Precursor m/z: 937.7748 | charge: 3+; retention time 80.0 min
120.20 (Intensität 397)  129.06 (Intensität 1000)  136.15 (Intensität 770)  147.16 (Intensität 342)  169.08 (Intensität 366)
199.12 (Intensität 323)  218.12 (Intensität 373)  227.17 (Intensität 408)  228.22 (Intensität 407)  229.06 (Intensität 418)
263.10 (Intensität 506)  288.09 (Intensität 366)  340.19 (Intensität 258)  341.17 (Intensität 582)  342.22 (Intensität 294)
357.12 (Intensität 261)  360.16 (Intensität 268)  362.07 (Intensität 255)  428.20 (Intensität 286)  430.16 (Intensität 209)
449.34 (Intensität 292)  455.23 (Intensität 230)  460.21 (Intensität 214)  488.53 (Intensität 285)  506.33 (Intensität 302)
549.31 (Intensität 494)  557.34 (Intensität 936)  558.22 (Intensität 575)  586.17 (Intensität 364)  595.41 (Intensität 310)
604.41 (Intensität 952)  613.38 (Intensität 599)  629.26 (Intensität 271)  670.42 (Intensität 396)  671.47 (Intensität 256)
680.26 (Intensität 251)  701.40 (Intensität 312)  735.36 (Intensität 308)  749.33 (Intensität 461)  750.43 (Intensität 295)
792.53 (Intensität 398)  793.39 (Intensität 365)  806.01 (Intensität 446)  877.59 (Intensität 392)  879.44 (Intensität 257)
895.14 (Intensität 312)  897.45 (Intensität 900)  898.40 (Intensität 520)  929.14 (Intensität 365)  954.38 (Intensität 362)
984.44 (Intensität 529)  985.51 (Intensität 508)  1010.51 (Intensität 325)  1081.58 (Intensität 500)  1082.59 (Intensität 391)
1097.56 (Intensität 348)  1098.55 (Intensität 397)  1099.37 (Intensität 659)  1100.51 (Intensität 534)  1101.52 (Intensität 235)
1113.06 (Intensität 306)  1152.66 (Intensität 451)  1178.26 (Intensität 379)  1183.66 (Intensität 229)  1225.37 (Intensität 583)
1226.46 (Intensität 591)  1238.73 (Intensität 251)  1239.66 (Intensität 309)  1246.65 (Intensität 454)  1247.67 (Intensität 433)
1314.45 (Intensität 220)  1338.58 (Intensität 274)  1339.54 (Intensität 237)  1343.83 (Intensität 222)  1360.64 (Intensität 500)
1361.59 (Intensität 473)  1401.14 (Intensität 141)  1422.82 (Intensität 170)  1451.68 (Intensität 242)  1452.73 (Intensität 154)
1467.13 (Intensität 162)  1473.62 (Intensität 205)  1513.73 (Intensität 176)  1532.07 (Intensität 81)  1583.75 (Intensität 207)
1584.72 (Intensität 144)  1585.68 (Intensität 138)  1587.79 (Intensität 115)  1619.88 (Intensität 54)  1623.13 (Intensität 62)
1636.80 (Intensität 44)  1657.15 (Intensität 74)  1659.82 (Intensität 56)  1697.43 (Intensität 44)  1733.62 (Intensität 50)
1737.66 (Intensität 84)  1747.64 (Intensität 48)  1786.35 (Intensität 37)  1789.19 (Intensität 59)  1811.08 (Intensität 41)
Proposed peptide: MGPHYYGFGSQLLNFDSPENPEIAK, very high, 99%
Precursor error: +0.6 ppm; Measured neutral mass: 2810.303 Da
Assignments: y_1-H2O+ = 129.06; y_5+ = 557.34; y_8+ = 897.45; Y immonium = 136.15; y_10+ = 1099.37; b_11++ = 613.38; b_11+ = 1225.37; y_10+ 13C = 1100.51; y_9+ = 984.44; y_8+ 13C = 898.40; y_12+ = 1360.64; b_10++ = 549.31; y_12+ 13C = 1361.59; b_6+ = 749.33; y_11+ = 1246.65; y_11+ 13C = 1247.67; F immonium = 120.20; y_2+ = 218.12; b_5+ = 586.17; b_10+ = 1097.56; y_1+ = 147.16; b_9+ = 1010.51; y_8++ = 449.34; b_12+ = 1338.58; y_8-H2O+ = 879.44; b_13+ = 1451.68; b_12+ 13C = 1339.54; y_4+ = 460.21; y_13+ = 1473.62; b_13+ 13C = 1452.73

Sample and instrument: Sample source (organism): Xenopus laevis. Sample details: material: egg extract; extract: biotinylated H3.3 N-terminal tail peptide pull-down, streptavidin beads. The peptides come from proteins digested with trypsin. The measurements used Orbitrap Fusion as the mass spectrometer and HCD for fragmentation. Fragments were measured at unit resolution, so match them within 0.5 m/z.